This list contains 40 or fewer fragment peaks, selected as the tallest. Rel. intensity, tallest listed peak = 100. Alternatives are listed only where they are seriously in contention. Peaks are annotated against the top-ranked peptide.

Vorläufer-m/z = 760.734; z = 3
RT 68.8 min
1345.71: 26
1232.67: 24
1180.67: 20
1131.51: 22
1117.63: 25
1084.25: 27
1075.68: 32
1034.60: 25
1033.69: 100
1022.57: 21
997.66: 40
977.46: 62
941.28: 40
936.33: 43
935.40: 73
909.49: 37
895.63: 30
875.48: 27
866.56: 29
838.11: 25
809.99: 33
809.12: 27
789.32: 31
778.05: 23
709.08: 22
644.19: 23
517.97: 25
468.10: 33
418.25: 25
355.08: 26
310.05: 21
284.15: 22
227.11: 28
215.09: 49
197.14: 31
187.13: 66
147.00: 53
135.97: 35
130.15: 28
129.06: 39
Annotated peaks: 129.06 is y1-H2O; 135.97 is imm(Y); 147.00 is y1; 187.13 is a2; 197.14 is b2-H2O; 215.09 is b2; 355.08 is y6²⁺; 418.25 is y4; 838.11 is y14²⁺; 875.48 is b7; 895.63 is y15²⁺; 935.40 is y8; 936.33 is y8 13C; 977.46 is y16²⁺; 1033.69 is y17²⁺; 1084.25 is y18²⁺; 1117.63 is b9; 1345.71 is b11
Likeliest peptide: LTLYDRILENNPEQYTAVK
Confidence: secure
Modified residues: none; Elemental formula: C102H162N26O33; Monoisotopic mass: 2279.1798 Da; Intensity explained: 56%; Precursor neutral mass: 2279.180 Da; Order not fixed by the main ion series: R6-I7, L8-E9, P12-E13, Q14-Y15, T16-V18

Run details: The sample is from Xenopus laevis. Enzymatic digestion was performed using trypsin. The fragmentation method was HCD, and the measurements were made on Orbitrap Fusion. Fragment m/z values are accurate only to about 0.5.